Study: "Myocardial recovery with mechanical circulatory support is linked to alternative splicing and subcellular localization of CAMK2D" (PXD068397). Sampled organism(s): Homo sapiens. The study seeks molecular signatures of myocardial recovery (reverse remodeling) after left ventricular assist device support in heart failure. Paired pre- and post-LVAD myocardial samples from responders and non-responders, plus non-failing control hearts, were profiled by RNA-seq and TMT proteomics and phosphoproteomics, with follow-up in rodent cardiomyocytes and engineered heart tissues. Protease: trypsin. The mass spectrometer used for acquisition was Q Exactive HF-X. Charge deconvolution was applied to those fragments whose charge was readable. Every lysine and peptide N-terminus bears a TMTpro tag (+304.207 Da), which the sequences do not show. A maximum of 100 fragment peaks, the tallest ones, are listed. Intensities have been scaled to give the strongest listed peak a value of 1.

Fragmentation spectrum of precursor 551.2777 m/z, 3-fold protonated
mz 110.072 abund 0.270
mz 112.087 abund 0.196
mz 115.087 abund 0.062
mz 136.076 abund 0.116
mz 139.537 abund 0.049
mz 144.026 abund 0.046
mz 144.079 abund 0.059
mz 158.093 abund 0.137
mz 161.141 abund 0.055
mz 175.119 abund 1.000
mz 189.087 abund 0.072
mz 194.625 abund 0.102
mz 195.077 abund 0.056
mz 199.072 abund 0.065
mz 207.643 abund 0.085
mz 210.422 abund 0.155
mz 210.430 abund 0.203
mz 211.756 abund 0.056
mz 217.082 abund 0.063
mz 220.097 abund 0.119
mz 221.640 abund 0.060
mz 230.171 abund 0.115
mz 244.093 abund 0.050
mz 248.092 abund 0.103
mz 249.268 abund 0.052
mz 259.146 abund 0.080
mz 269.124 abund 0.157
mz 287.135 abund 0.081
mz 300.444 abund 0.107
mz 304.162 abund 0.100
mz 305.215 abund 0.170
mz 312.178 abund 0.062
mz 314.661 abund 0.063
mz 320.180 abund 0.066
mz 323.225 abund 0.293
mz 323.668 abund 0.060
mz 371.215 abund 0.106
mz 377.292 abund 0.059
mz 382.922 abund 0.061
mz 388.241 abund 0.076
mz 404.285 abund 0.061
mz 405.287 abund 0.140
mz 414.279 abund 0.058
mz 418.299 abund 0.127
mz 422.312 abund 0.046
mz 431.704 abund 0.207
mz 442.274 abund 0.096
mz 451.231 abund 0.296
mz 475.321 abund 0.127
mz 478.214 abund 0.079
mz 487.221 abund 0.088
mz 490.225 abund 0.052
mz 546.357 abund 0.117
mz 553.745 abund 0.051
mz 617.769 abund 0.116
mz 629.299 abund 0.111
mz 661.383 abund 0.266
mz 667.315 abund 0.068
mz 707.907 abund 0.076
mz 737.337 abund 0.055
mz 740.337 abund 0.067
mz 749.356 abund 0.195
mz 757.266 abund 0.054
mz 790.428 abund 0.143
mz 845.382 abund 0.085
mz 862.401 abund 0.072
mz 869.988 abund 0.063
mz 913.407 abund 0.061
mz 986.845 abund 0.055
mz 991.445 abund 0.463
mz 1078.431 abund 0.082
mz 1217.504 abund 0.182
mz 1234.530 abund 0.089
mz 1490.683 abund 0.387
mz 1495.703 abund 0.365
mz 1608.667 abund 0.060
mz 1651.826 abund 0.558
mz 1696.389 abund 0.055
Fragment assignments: 175.12 (y1 +R), 388.24 (y3 +GR), 194.63 (y3²⁺), 259.15 (y4²⁺ +E), 323.67 (y5²⁺ +E), 862.40 (y7 +SE), 431.70 (y7²⁺), 991.45 (y8 +E), 553.75 (y9²⁺ +D), 1234.53 (y11 +GA), 617.77 (y11²⁺), 418.30 (b1 +L), 475.32 (b2 +G), 546.36 (b3 +A), 661.38 (b4 +D), 790.43 (b5 +E), 158.09 (y1-NH3), 371.22 (y3-NH3), 629.30 (y5-NH3), 314.66 (y5-H2O²⁺), 845.38 (y7-NH3), 487.22 (y8-H2O²⁺), 1217.50 (y11-NH3), 1651.83 (p), 244.09 (internal GAD), 112.09 (imm. R-NH3), 305.22 (whole tag)
Assignment: LGADESEEEGRR, probability 99%
PTMs: only the fixed ones
Theoretical neutral mass: 1650.8134 Da
Precursor error: -1.3 ppm
Share of listed intensity explained: 48%
Species: Homo sapiens
Order not fixed by the main ion series: S6-E7, G10-R11